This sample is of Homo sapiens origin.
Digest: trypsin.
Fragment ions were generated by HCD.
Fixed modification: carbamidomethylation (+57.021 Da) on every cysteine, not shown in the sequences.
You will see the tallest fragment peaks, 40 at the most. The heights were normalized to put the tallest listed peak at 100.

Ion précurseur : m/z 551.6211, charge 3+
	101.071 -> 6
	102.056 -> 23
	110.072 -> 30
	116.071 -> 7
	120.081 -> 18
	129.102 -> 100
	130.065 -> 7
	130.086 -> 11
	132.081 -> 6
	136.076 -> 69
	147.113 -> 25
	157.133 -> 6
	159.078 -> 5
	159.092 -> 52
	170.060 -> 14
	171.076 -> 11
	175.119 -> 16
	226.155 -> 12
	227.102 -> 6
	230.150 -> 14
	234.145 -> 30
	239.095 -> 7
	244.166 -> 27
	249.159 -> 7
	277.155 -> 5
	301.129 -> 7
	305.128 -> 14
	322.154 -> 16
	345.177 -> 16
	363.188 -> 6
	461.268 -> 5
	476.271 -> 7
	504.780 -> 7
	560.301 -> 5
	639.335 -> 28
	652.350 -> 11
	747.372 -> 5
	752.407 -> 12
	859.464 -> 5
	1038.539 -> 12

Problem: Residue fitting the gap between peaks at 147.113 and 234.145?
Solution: Taking the difference yields 87.032, in agreement with serine (S), residue mass 87.032.

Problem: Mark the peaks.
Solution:
* 129.102 = y1-H2O
* 136.076 = Imm-Y
* 159.092 = Imm-W
* 110.072 = Imm-H
* 234.145 = y2
* 639.335 = y5
* 147.113 = y1
* 102.056 = Imm-E
* 345.177 = y3-H2O
* 322.154 = a2
* 1038.539 = y9
* 130.086 = y1-NH3
* 652.350 = y11 2+
* 249.159 = int. IY-CO
* 476.271 = y4
* 301.129 = int. YH
* 363.188 = y3
* 101.071 = Imm-Q
* 277.155 = int. IY

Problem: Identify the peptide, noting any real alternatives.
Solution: WYHKSQAIYLESK (0.99)

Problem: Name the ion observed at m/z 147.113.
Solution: m/z 147.113 is due to y1, that is, the last residue (K), charge 1+.

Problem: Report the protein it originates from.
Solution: Sin3 histone deacetylase corepressor complex component SDS3 (SUDS3, Q9H7L9), residues 268 to 280.

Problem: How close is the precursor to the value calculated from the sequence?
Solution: Calc. m/z 551.6192, error +3.4 ppm.

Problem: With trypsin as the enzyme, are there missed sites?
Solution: 1, C-terminal to K4.